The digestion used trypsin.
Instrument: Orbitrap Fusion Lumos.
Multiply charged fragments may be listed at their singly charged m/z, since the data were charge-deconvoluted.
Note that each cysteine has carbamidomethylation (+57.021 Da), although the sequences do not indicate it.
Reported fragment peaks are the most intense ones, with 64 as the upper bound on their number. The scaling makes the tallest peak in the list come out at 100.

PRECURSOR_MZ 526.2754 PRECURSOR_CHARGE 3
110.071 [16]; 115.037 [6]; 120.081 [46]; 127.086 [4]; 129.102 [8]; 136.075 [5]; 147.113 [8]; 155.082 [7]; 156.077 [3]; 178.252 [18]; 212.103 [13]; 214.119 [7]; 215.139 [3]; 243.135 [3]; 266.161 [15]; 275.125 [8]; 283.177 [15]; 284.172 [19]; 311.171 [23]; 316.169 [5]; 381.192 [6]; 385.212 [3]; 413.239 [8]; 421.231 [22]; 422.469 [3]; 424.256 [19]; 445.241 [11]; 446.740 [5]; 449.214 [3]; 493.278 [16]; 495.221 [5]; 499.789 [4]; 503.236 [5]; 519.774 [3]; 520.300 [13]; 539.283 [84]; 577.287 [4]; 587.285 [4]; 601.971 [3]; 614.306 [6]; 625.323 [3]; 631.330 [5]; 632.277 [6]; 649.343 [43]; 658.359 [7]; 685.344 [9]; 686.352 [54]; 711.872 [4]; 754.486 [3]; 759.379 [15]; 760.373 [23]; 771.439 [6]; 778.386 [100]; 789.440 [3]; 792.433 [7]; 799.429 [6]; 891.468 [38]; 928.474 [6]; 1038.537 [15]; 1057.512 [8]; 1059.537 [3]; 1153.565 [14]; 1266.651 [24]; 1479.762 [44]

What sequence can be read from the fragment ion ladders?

With m/z 526.2754 and charge 3+, the precursor has a neutral mass of 1575.804 Da.

From a start of water plus a proton (19.018), the y ions read from the C-terminal end:
y1 147.113: +128.095 = K
y2 284.172: +137.059 = H
y3 421.231: +137.059 = H
y4 520.300: +99.069 = V
y5 649.343: +129.043 = E
y6 778.386: +129.043 = E
y7 891.468: +113.082 = L/I
y8 1038.537: +147.069 = F
y9 1153.565: +115.028 = D
y10 1266.651: +113.086 = L/I
y? 1479.762: +213.111 = a gap that could be G + R, or N + V
From the final y ion to the full peptide (MH+): 97.05 = P

The b ions, taken from the N-terminus, build up from a proton (1.007):
b2 155.082: +154.075 = a gap that could be G + P
b3 212.103: +57.021 = G
b4 311.171: +99.068 = V
b5 424.256: +113.085 = L/I
b6 539.283: +115.027 = D
b7 686.352: +147.069 = F
b8 799.429: +113.077 = L/I
b9 928.474: +129.045 = E
b10 1057.512: +129.038 = E

b 155.082 plus y 1479.762 differs from the neutral mass plus two protons by 57.03 = G

Spectrum assigned to PGGVLDFLEEVHHK (calc. 1575.805 Da). Note that the steps do not separate L from I.

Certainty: high, 99%
Peaks accounted for: {"778.39": "y6", "539.28": "b6", "686.35": "b7", "120.08": "imm(F)", "1479.76": "y13", "649.34": "y5", "891.47": "y7", "1266.65": "y10", "760.37": "y6-H2O", "311.17": "b4", "421.23": "y3", "284.17": "y2", "424.26": "b5", "110.07": "imm(H)", "1038.54": "y8", "266.16": "y2-H2O", "283.18": "a4", "1153.57": "y9", "212.10": "b3", "520.30": "y4", "129.10": "y1-H2O", "275.13": "internal-HH", "1057.51": "b10", "147.11": "y1", "214.12": "internal-GGV", "155.08": "b2", "658.36": "a7", "799.43": "b8", "928.47": "b9", "771.44": "a8", "503.24": "internal-EVHH", "316.17": "y5-H2O++", "631.33": "y5-H2O", "495.22": "internal-EEVH", "127.09": "a2", "711.87": "y12++", "577.29": "y9++", "519.77": "y8++", "243.14": "internal-LE", "215.14": "internal-LE-CO"}